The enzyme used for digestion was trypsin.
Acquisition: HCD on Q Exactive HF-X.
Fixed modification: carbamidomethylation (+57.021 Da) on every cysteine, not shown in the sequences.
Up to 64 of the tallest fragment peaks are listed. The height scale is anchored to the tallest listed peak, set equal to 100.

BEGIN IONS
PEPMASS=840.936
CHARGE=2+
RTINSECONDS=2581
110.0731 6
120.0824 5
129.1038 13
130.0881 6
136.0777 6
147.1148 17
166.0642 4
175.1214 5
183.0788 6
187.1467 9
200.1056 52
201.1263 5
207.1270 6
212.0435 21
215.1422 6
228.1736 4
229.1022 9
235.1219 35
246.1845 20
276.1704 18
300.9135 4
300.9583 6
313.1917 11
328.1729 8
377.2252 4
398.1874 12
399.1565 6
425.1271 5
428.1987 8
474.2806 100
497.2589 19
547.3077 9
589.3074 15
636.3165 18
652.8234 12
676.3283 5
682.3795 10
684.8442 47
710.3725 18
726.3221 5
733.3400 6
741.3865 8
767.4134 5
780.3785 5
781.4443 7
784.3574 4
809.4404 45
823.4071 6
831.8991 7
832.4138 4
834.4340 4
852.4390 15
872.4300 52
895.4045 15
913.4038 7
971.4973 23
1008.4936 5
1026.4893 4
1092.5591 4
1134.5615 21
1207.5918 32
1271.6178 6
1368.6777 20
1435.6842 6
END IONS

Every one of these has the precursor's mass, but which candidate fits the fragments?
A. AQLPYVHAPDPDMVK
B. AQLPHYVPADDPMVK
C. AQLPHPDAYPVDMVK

B. Matches among the b and y ions: 16 for A, 22 for B and 14 for C.

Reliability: 0.99
Assigned peaks: 110.0731 = H immonium, 129.1038 = y1-H2O+, 130.0881 = y1-NH3+, 136.0777 = Y immonium, 147.1148 = y1+, 183.0788 = b2-NH3+, 200.1056 = b2+, 207.1270 = PH-CO internal, 228.1736 = y2-H2O+, 229.1022 = PM internal, 235.1219 = PH internal, 246.1845 = y2+, 313.1917 = b3+, 328.1729 = PMV internal, 377.2252 = y3+, 398.1874 = PHY internal, 399.1565 = PADD internal, 474.2806 = y4+, 497.2589 = PHYV internal, 547.3077 = b5+, 589.3074 = y5+, 636.3165 = y11++, 652.8234 = b12++, 676.3283 = y12-NH3++, 682.3795 = a6+, 684.8442 = y12++, 710.3725 = b6+, 741.3865 = y13++, 781.4443 = a7+, 809.4404 = b7+, 832.4138 = parent-NH3++, 872.4300 = y8+, 971.4973 = y9+, 1092.5591 = b10+, 1134.5615 = y10+, 1207.5918 = b11+, 1271.6178 = y11+, 1368.6777 = y12+, 1435.6842 = b13+